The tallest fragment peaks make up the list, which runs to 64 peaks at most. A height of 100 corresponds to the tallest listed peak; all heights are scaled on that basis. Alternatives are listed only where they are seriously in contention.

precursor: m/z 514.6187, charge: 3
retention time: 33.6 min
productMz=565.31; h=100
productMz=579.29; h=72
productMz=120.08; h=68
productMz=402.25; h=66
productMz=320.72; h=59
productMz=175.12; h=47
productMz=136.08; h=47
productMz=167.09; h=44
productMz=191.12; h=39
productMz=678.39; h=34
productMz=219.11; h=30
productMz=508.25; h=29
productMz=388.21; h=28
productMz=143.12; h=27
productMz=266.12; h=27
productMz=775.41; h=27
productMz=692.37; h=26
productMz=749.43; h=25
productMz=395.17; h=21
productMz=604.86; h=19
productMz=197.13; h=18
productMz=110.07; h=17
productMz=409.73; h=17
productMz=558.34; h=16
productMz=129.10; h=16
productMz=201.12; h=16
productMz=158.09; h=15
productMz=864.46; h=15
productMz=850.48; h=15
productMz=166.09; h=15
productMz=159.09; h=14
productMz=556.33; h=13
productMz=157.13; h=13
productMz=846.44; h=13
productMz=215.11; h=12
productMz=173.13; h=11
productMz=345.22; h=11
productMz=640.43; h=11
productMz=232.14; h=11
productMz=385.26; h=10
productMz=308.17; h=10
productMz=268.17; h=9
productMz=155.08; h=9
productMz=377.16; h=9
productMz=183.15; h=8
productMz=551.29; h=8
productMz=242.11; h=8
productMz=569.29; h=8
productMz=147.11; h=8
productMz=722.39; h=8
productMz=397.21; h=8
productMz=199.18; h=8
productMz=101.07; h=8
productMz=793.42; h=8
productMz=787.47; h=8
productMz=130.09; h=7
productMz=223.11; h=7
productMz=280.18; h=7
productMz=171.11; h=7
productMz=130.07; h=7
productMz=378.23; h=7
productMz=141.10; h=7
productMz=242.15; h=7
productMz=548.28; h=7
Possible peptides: {"H(+57.02)AEIALTAIYGIGR": "40%", "(+57.02)-HAEIALTAIYGIGR": "30%"}
Localization is not certain.
Annotated peaks, taking the likeliest candidate:
* 110.07 = immonium H
* 136.08 = immonium Y
* 143.12 = int. GI-CO
* 158.09 = y1-NH3
* 167.09 = a1
* 171.11 = int. GI
* 175.12 = y1
* 215.11 = y2-NH3
* 232.14 = y2
* 266.12 = b2
* 345.22 = y3
* 377.16 = b3-H2O
* 388.21 = b7-H2O++
* 395.17 = b3
* 397.21 = b7++
* 402.25 = y4
* 508.25 = b4
* 548.28 = y5-NH3
* 551.29 = a5
* 565.31 = y5
* 579.29 = b5
* 678.39 = y6
* 692.37 = b6
* 749.43 = y7
* 775.41 = b7-H2O
* 793.42 = b7
* 846.44 = b8-H2O
* 850.48 = y8
* 864.46 = b8

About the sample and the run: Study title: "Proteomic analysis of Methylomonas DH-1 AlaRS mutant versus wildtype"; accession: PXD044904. Source organism: Methylomonas sp. Cell lysate proteins (100 µg) in TEAB reduced with DTT, alkylated with IAA, trypsin-digested, desalted on Oasis HLB; nanoLC on PepMap C18 50 cm, 130 min gradient; Q Exactive Plus positive mode, data-dependent top 12. Sample details: strain: DH-1; material: cells; medium: nitrate mineral salts medium with 20% methane. Enzyme: trypsin. Which instrument and fragmentation? Q Exactive Plus and HCD.